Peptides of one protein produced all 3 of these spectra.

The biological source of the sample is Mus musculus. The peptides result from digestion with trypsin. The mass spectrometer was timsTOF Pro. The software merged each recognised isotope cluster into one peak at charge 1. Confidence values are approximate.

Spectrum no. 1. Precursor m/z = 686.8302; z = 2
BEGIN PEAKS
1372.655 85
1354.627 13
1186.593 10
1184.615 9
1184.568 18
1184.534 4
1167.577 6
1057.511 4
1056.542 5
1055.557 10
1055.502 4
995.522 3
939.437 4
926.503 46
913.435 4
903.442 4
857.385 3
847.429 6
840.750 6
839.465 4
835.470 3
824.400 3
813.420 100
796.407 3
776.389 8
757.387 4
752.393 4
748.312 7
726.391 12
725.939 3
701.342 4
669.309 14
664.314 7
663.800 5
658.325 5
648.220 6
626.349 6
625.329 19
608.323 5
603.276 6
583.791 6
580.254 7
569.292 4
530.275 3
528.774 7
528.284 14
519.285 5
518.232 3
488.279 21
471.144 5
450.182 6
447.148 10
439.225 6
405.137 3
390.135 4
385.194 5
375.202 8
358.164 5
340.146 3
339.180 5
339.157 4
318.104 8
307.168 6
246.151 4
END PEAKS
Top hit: GMEELSTHLEAR
Posterior probability: 0.99
Annotation: 375.202 (y3), 488.279 (y4), 726.391 (y6), 813.420 (y7), 926.503 (y8), 1055.557 (y9), 528.284 (y9++), 1184.568 (y10), 658.325 (y11++), 447.148 (b4), 748.312 (b7), 608.323 (y5-NH3), 796.407 (y7-NH3), 1167.577 (y10-NH3), 583.791 (y10-H2O++), 1372.655 (prec), 390.135 (int(MEE))

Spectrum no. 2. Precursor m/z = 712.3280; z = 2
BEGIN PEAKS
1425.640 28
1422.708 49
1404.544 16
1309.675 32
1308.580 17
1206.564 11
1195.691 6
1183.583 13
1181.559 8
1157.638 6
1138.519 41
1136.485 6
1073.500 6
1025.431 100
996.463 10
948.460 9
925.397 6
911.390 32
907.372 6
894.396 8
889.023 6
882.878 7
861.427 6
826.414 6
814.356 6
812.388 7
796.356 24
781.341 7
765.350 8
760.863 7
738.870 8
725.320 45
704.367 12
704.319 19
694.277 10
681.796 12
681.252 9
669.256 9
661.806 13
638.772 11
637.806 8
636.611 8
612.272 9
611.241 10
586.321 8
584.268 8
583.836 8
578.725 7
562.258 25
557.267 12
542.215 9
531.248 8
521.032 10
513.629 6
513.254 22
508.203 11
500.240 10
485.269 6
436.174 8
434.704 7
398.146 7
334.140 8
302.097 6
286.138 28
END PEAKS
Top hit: ADVLNDAYDSANR
Posterior probability: 0.99
Annotation: 562.258 (y5), 725.320 (y6), 796.356 (y7), 911.390 (y8), 1025.431 (y9), 1138.519 (y10), 286.138 (b3)

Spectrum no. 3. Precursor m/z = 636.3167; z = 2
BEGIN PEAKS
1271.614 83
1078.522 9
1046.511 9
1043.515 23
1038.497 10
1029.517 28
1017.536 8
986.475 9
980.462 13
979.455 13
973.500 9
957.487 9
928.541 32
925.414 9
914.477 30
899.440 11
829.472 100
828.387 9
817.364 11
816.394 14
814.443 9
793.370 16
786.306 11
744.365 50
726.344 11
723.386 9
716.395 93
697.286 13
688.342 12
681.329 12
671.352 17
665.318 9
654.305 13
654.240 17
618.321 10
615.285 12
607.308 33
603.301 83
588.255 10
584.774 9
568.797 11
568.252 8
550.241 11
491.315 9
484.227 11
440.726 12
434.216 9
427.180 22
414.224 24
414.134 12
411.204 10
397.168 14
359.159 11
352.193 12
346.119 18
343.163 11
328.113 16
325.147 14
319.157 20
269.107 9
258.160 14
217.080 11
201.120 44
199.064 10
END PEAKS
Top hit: DIEGLHMELSK
Posterior probability: 0.99
Annotation: 607.308 (y5), 744.365 (y6), 914.477 (y8), 1043.515 (y9), 665.318 (b6), 925.414 (b8), 1038.497 (b9), 397.168 (b4-H2O), 201.120 (a2)

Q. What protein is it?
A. Nesprin-2 (Syne2, Q6ZWQ0).